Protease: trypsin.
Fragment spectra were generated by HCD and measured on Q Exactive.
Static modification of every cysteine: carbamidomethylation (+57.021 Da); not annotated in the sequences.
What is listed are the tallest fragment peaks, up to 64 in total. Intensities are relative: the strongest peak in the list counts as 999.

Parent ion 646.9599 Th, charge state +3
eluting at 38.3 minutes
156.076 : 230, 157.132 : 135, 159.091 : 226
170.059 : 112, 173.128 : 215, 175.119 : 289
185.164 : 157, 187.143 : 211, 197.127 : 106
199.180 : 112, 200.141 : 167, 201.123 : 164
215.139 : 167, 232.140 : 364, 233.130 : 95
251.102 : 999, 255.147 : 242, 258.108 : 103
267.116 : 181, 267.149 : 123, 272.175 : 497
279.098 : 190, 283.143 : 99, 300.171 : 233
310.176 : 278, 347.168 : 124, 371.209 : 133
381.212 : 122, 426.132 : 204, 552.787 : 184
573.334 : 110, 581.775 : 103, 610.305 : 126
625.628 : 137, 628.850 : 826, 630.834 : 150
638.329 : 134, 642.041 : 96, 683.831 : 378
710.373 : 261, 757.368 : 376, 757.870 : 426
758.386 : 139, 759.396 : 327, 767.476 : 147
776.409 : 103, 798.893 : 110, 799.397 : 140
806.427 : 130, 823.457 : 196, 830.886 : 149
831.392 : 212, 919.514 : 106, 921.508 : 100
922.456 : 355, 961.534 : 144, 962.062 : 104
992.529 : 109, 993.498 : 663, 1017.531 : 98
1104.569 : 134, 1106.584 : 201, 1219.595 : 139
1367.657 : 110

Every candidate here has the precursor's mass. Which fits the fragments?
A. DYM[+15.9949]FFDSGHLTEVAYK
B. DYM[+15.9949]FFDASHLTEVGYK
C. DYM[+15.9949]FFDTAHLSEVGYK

Choice A, DYM[+15.9949]FFDSGHLTEVAYK. Matching the b and y ions to the spectrum gives 14 for A, 10 for B and 10 for C.

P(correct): 0.99
Assignments: 310.176: y2, 381.212: y3, 710.373: y6, 823.457: y7, 1017.531: y9, 1104.569: y10, 552.787: y10(2+), 1219.595: y11, 610.305: y11(2+), 683.831: y12(2+), 757.368: y13(2+), 830.886: y14(2+), 279.098: b2, 426.132: b3, 806.427: y7-NH3, 798.893: y14-CH4SO(2+), 251.102: a2, 625.628: precursor-CH4SO(3+), 757.870: y13(2+) M+1, 799.397: y14-CH4SO(2+) M+1, 831.392: y14(2+) M+1